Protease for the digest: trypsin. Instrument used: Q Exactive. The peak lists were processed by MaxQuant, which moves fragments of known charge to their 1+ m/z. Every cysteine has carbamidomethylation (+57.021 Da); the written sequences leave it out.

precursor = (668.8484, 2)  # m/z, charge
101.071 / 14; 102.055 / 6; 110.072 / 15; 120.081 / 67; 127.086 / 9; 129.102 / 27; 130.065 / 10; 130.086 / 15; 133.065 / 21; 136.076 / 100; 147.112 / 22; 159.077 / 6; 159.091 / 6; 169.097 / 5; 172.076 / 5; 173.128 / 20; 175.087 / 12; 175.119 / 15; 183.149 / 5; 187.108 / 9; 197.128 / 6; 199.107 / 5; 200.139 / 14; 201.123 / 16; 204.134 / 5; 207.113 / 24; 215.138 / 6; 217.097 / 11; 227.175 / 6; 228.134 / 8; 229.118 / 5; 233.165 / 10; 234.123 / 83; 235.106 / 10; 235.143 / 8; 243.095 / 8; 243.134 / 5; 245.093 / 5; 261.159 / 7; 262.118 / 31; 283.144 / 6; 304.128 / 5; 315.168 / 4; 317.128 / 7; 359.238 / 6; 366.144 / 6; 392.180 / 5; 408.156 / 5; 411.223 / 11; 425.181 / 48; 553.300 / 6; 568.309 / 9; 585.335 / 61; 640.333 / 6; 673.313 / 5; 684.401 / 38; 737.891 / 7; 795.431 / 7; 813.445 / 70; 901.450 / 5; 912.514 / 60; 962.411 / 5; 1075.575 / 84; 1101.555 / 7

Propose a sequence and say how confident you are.
1. NFYVEVPELAR - 0.99

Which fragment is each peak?
E immonium 102.06, F immonium 120.08, Y immonium 136.08, y1 175.12, int. VP 197.13, int. VE-CO 201.12, int. EL-CO 215.14, int. VE 229.12, a2 234.12, int. EL 243.13, b2-NH3 245.09, b2 262.12, y3 359.24, int. YVE 392.18, b3-NH3 408.16, int. PELA 411.22, b3 425.18, y5-NH3 568.31, y5 585.34, y6 684.40, y7-H2O 795.43, y7 813.45, y8 912.51, y9 1075.58

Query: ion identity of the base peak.
The ion observed at m/z 136.076 is Y immonium. It represents the immonium ion of tyrosine.